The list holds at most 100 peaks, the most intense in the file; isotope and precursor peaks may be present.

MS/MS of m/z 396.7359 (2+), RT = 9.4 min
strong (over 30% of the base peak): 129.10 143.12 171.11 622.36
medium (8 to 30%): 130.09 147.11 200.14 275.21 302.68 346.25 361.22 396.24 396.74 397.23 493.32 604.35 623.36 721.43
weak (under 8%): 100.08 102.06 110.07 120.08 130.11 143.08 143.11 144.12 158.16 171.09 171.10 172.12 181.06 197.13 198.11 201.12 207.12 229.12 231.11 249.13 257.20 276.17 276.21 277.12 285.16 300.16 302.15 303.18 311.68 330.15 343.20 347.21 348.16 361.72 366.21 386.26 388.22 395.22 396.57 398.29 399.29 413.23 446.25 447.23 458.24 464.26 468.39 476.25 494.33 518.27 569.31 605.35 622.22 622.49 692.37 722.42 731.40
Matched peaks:
| m/z | ion |
|---|---|
| 102.06 | immonium E |
| 120.08 | immonium F |
| 129.10 | y(1)-H2O |
| 130.09 | y(1)-NH3 |
| 130.11 | y(1)-H2O isotope |
| 143.12 | a(2) |
| 144.12 | a(2) isotope |
| 147.11 | y(1) |
| 171.11 | b(2) |
| 172.12 | b(2) isotope |
| 200.14 | int(AK) |
| 201.12 | int(VE-CO) |
| 229.12 | int(VE) |
| 249.13 | int(EF-CO) |
| 257.20 | y(2)-H2O |
| 275.21 | y(2) |
| 276.21 | y(2) isotope |
| 277.12 | int(EF) |
| 300.16 | b(3) |
| 302.68 | y(5)-H2O 2+ |
| 303.18 | y(5)-H2O 2+ isotope |
| 311.68 | y(5) 2+ |
| 330.15 | int(EFA-H2O) |
| 346.25 | y(3) |
| 348.16 | int(EFA) |
| 361.22 | y(6) 2+ |
| 361.72 | y(6) 2+ isotope |
| 396.74 | p 2+ |
| 476.25 | int(EFAK) |
| 493.32 | y(4) |
| 604.35 | y(5)-H2O |
| 605.35 | y(5)-H2O isotope |
| 622.36 | y(5) |
| 623.36 | y(5) isotope |
| 721.43 | y(6) |
Rank 1: AVEFAKK, probability 99%
Molecular formula: C37H61N9O10
Theoretical neutral mass: 791.4541 Da
Precursor mass error: +3.9 ppm
Explained intensity: 85%
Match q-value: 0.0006
Precursor neutral mass: 791.457 Da

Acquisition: Taxonomy: Desulfofundulus sp. TPOSR. The sample: strain: TPOSR (DSM 110707); genome: GCF_011393055.1; material: cells; treatment: lactate (20 mM) as electron donor; time: mid-exponential phase. The enzyme used for digestion was trypsin. Data were collected with HCD fragmentation on Orbitrap Exploris 480.